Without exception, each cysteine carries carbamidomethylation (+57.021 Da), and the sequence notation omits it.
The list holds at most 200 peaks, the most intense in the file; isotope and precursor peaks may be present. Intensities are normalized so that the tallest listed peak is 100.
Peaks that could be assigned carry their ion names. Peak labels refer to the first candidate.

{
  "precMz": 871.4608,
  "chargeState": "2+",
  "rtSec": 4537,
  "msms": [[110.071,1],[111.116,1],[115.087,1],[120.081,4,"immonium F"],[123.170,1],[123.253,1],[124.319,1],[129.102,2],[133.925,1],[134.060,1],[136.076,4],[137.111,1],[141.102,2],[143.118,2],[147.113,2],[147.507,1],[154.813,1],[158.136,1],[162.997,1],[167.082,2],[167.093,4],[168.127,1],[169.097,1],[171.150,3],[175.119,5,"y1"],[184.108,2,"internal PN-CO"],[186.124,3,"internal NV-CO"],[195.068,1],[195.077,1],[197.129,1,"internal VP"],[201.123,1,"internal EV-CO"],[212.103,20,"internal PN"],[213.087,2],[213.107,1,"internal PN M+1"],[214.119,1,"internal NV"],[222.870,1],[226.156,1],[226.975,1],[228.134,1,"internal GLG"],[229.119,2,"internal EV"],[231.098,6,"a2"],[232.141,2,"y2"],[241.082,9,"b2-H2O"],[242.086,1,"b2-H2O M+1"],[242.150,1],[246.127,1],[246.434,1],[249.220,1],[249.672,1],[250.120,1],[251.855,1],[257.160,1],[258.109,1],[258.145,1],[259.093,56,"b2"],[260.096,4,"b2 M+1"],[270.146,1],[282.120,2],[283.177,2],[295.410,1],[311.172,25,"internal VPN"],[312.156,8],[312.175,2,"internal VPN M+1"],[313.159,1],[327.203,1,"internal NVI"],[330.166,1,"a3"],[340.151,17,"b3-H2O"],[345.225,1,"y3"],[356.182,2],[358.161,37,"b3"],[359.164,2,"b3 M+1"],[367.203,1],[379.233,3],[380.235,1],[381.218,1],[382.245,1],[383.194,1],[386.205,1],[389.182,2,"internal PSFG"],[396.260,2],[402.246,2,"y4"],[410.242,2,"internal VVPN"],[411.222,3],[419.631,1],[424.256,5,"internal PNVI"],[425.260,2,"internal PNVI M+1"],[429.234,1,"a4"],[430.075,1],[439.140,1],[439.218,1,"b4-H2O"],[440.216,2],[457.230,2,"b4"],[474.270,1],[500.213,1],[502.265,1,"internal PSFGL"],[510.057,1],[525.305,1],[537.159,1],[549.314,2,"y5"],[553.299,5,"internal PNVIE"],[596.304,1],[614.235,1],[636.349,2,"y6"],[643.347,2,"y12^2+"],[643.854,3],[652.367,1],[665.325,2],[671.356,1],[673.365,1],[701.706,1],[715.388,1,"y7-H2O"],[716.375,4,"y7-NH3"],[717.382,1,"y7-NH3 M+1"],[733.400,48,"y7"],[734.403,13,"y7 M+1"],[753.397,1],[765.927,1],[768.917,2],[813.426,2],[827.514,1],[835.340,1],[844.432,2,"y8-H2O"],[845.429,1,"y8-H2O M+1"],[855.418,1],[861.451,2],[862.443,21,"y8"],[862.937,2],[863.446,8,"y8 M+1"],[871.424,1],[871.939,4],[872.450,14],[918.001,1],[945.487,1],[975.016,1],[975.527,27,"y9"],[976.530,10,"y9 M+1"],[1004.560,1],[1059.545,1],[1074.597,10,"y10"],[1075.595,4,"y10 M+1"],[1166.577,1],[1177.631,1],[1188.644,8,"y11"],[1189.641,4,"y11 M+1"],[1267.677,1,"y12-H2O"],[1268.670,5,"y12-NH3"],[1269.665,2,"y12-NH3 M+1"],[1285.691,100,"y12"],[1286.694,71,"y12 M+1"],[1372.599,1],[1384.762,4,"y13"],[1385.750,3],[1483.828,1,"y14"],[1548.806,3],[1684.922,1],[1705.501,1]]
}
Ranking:
- EEVVPNVIEPSFGLGR | 0.99
PTMs: none | Molecular formula: C78H124N20O25 | Backbone bonds with an ion: 14 of 15 | Protein match: Glycine--tRNA ligase (GARS1, P41250) | Residues: 568-583 | Species: Homo sapiens | Stretches of unproven order: none

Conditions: Source species: Homo sapiens. Sample conditions: clinical group: histologically normal; time: adult; material: natural killer cells; extract: SDS-PAGE gel protein fractionation; method: gel fractionation, LTQ Orbitrap Elite; fraction: 21. Fragmentation used: HCD.